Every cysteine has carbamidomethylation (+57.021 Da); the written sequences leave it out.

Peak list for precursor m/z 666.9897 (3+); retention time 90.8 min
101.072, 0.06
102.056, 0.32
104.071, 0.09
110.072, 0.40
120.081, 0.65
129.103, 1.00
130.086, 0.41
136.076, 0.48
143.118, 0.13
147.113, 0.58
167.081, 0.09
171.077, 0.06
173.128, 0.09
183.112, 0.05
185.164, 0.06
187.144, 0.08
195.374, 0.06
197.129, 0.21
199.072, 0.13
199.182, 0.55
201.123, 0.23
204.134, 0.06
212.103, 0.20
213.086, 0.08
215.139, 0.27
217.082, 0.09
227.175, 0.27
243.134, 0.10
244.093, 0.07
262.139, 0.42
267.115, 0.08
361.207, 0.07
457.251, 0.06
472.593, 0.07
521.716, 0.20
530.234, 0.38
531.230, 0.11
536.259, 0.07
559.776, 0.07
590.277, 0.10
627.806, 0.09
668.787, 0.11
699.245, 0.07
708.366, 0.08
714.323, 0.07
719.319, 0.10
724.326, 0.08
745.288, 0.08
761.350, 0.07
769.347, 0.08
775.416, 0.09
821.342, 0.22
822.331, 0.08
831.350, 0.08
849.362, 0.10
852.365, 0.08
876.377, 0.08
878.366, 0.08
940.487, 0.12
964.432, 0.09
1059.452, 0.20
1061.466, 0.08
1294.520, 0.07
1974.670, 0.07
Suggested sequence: ILVN(+0.98)HQSFPNEENDVDK - 50%; or ILVNHQ(+0.98)SFPNEENDVDK - 35%
Source protein: Ras-related protein Rab-32 (RAB32, Q13637) | Measured neutral mass: 1997.947 Da
Peak labels for the first candidate: y1-H2O = 129.103; Imm-F = 120.081; y1 = 147.113; a2 = 199.182; y2 = 262.139; y1-NH3 = 130.086; Imm-H = 110.072; y9++ = 530.234; Imm-E = 102.056; b2 = 227.175; internal-PN = 212.103; y9-NH3++ = 521.716; y9 = 1059.452; b8 = 940.487; y5 = 590.277; y6 = 719.319; internal-NE = 244.093; y3 = 361.207; Imm-Q = 101.072

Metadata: The material is from Homo sapiens. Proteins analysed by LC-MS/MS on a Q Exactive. Sample details: method: Q Exactive, LC-MS/MS. Proteins were cut into peptides with trypsin. Spectra were acquired by HCD fragmentation.